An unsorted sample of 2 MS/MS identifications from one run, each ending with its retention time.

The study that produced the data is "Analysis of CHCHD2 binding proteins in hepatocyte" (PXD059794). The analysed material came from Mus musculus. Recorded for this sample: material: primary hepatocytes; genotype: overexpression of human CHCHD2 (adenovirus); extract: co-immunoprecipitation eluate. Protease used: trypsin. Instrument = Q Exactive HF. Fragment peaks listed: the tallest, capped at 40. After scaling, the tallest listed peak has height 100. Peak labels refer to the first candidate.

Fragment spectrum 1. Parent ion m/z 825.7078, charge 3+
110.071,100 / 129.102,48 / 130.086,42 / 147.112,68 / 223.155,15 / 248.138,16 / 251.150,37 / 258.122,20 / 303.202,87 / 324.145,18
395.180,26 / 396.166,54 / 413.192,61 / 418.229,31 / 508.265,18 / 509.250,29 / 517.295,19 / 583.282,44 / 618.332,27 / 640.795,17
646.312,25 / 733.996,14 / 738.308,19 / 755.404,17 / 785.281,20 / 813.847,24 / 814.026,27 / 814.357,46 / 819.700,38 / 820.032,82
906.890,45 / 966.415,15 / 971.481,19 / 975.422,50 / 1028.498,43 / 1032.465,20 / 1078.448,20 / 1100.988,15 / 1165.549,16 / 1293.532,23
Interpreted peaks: 110.07: H immonium, 129.10: y1-18, 130.09: y1-17, 147.11: y1, 223.16: internal-HL-28, 248.14: a2, 251.15: internal-HL, 258.12: b2-18, 303.20: y3, 324.15: internal-HW, 395.18: b3-18, 396.17: b3-17, 413.19: b3, 418.23: y4, 508.27: b4-18, 509.25: b4-17, 517.30: y5, 583.28: y11(2+), 640.80: y12(2+), 646.31: b5-17, 734.00: y20(3+), 755.40: y7, 813.85: y16(2+), 819.70: prec-18(3+), 820.03: prec-17(3+), 906.89: y17(2+), 966.42: y18-18(2+), 971.48: y9, 975.42: y18(2+), 1028.50: y10, 1078.45: b19-17(2+), 1165.55: y11, 1293.53: b11-17
Peptide call: QFHLHWGSSDDHGSEHTVDGVK
Estimated probability: 0.99
RT: 31.6 min

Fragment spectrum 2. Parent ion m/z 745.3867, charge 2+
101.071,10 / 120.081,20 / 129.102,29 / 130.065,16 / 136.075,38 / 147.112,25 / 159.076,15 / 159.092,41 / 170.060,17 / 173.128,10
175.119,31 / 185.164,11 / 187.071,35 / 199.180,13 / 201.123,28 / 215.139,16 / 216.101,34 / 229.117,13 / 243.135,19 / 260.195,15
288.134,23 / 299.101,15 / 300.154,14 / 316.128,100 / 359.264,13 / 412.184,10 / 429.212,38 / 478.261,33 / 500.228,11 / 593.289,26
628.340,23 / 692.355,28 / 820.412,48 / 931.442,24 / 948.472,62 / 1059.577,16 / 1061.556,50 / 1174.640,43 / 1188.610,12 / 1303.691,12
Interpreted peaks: 101.07: Q immonium, 159.09: W immonium, 175.12: y1, 215.14: internal-EL-28, 243.14: internal-EL, 288.13: a2, 316.13: b2, 429.21: b3, 478.26: y4, 593.29: y5, 692.36: y6, 820.41: y7, 931.44: y8-17, 948.47: y8, 1061.56: y9, 1174.64: y10, 1303.69: y11
Peptide call: WELLQQVDTTTR
Estimated probability: 0.99
RT: 47.1 min